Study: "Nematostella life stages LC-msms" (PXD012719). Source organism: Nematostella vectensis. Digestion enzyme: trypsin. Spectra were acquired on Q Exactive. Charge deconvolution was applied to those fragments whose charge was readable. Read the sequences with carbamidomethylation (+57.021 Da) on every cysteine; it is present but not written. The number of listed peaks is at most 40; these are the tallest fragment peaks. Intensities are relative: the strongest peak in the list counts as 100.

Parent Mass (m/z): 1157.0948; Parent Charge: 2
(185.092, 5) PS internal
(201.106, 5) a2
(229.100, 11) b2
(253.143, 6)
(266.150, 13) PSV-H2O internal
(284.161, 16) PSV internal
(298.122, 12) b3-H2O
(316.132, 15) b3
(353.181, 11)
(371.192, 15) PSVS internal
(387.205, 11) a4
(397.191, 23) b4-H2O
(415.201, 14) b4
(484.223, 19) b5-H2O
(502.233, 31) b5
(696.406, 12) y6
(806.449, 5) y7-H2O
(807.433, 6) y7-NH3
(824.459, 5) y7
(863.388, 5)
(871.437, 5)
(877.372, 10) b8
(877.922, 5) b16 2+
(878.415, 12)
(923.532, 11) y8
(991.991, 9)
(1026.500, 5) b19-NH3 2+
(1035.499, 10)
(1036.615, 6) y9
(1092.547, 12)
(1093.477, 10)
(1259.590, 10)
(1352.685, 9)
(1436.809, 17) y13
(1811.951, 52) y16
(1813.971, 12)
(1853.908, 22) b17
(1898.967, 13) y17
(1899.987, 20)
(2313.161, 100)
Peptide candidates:
1. MPSVSPYDSEALLVQHVQSLL - 0.99
Modifications: none | Calculated mass: 2312.1722 Da | Backbone bonds with an ion: 11 of 20 | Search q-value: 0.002 | From protein: Saccharopine dehydrogenase [NAD(+), L-lysine-forming] (NEMVEDRAFT_v1g165768, A7S2W5) | Residues: 163-183 | Species: Nematostella vectensis | Neutral mass: 2312.175 Da | Order taken from the database: M1-P2, P6-D8, S9-L12, Q18-L21